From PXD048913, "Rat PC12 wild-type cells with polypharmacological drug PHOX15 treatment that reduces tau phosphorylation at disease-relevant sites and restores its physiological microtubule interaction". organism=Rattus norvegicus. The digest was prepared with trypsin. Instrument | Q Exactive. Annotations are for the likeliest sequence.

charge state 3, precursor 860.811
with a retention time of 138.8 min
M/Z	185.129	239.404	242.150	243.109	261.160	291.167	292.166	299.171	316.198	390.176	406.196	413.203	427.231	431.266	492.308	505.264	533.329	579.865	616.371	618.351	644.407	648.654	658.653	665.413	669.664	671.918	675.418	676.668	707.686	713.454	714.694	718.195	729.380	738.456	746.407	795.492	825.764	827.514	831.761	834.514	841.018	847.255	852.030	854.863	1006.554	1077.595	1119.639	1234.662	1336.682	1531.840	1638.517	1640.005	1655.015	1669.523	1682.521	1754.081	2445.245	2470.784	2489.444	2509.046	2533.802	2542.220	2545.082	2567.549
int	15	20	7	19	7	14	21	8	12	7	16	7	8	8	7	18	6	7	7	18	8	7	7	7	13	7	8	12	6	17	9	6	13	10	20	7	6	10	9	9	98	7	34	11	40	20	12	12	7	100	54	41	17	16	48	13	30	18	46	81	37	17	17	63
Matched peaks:
185.129	b2
291.167	y3
299.171	b3
390.176	int. NQF
406.196	y4
413.203	int. PVTD
427.231	b4
505.264	y5
618.351	y6
729.380	y7-17
746.407	y7
1006.554	y9
1077.595	y19^2
1119.639	y10
1234.662	y11
1531.840	y14
Candidate peptides:
#1 LANQFALYKPVTDLFLQLVDSGK 99%
PTMs: none; Monoisotopic mass: 2579.3999 Da; Neutral mass: 2579.411 Da